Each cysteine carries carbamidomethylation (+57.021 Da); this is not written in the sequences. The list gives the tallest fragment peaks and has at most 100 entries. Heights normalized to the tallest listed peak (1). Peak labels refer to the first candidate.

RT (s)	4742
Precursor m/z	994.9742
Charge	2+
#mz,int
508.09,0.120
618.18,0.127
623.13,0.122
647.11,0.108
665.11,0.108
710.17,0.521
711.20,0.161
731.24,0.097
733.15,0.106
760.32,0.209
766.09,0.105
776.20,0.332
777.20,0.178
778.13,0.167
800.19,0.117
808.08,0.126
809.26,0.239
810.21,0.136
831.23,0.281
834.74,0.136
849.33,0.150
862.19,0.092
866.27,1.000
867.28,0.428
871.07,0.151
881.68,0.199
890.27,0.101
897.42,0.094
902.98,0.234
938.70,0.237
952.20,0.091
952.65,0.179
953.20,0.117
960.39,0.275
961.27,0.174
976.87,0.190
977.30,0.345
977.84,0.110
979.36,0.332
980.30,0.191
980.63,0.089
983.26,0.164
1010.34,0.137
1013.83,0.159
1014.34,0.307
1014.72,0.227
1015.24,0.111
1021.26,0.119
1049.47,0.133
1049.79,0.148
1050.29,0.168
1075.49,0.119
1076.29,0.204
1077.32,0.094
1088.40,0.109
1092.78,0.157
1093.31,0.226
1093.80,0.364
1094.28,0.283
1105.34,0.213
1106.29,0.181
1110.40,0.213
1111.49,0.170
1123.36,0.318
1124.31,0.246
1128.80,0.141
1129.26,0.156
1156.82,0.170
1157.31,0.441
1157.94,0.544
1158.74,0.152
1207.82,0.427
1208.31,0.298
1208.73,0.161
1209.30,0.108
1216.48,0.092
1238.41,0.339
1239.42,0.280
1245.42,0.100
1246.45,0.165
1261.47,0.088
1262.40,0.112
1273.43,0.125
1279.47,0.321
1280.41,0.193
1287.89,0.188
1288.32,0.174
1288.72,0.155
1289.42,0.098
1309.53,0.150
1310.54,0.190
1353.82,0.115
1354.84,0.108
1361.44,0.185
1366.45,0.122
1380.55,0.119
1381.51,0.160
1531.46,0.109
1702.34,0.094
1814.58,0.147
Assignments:
ion	m/z
y4	508.09
y5	623.13
y6	710.17
y6 13C	711.20
b8-H2O	733.15
y7	809.26
y7 13C	810.21
b9-NH3	862.19
y8	866.27
y8 13C	867.28
y9	979.36
y9 13C	980.30
b10	1010.34
b11-H2O	1105.34
b11-H2O 13C	1106.29
y10	1110.40
y10 13C	1111.49
b11	1123.36
b11 13C	1124.31
y11	1238.41
y11 13C	1239.42
b13-H2O	1261.47
b13-NH3	1262.40
b13	1279.47
b13 13C	1280.41
y12	1309.53
b14	1366.45
y13	1380.55
Rank 1: TFSSGEAAQMIGVSDGYLR (prob. 99%)
Theoretical neutral mass: 1987.9309 Da
Precursor mass error: +1.5 ppm
Intensity explained: 34%
Residues whose order the peaks leave open: T1-E6, G16-R19

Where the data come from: Origin (species): Rhizobium cf. leguminosarum. Conditions of this sample: material: whole cell lysate; treatment: sulfoquinovose. Proteolytic enzyme: trypsin. Peptides were fragmented with CID and the spectra were recorded on LTQ Orbitrap Elite. Fragment m/z values are accurate only to about 0.5.